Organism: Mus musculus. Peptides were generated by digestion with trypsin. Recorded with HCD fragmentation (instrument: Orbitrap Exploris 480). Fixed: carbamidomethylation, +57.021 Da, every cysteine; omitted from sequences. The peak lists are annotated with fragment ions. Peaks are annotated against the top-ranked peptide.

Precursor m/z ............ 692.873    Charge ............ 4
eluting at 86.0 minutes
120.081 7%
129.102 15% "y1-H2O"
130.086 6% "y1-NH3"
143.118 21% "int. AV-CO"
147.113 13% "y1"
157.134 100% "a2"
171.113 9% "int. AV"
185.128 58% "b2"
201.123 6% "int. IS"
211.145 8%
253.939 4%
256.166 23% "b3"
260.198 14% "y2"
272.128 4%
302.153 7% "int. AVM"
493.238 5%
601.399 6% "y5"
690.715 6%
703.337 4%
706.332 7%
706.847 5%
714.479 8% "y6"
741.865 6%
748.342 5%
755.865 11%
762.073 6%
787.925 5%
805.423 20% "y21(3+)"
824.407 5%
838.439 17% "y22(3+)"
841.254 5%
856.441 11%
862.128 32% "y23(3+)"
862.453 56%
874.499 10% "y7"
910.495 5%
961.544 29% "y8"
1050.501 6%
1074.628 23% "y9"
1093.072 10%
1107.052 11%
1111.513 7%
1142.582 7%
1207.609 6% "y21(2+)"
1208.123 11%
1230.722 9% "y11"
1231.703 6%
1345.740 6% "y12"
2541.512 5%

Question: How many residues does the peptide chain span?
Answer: The peptide has 25 residues.

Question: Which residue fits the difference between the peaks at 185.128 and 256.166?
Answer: The gap amounts to 71.038; the matching residue is alanine (A) at residue mass 71.037.

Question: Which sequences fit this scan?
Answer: ALAVMVDHLESEKDGVISCLDLILK, probability 99%

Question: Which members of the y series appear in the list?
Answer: y1, y2, y5, y6, y7, y8, y9, y11, y12, y21, y22 and y23.

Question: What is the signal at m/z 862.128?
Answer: That peak, m/z 862.128, is y23(3+): the last 23 residues (AVMVDHLESEKDGVISCLDLILK), charge 3+.